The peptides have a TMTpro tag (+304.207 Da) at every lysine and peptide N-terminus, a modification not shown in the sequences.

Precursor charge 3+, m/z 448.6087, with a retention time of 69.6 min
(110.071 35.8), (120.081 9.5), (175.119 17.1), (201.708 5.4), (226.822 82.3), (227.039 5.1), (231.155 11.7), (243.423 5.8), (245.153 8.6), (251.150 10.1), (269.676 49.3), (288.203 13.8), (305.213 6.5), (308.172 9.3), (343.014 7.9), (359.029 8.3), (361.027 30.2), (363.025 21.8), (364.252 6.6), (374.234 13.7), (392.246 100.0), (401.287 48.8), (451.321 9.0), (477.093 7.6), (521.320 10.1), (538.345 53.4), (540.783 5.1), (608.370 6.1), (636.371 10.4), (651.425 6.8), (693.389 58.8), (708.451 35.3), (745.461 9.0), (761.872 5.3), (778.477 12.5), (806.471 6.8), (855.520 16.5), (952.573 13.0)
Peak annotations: b(1) at 392.246; b(4) at 693.389; y(4) at 538.345; y(4)²⁺ at 269.676; y(3) at 401.287; immonium H at 110.071; y(6) at 708.451; y(1) at 175.119; y(7) at 855.520; y(2) at 288.203; y(8) at 952.573; a(5) at 778.477; b(3) at 636.371; int(IH) at 251.150; y(4)-NH3 at 521.320; immonium F at 120.081; int(GIH) at 308.172; b(5) at 806.471; y(5) at 651.425; a(1) at 364.252; cleaved tag at 305.213; a(3) at 608.370
Potential peptides:
1. SPFGIHLIR (99%)
Theoretical neutral mass: 1342.8046 Da
Bonds covered: 8 of 8
From protein: peptidylprolyl isomerase (ppiC, Q6MRQ6)
Residues: 250-258
Residues the ladder does not order: none

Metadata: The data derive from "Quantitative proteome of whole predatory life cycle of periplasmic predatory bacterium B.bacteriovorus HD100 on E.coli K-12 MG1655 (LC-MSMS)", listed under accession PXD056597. The sample derives from Bdellovibrio bacteriovorus HD100. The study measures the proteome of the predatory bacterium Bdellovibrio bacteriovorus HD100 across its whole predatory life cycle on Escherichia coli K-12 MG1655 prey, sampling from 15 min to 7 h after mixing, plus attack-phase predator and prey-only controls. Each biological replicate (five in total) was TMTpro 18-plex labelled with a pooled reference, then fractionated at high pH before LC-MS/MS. The enzyme used for digestion was trypsin. Which instrument? Orbitrap Fusion Lumos.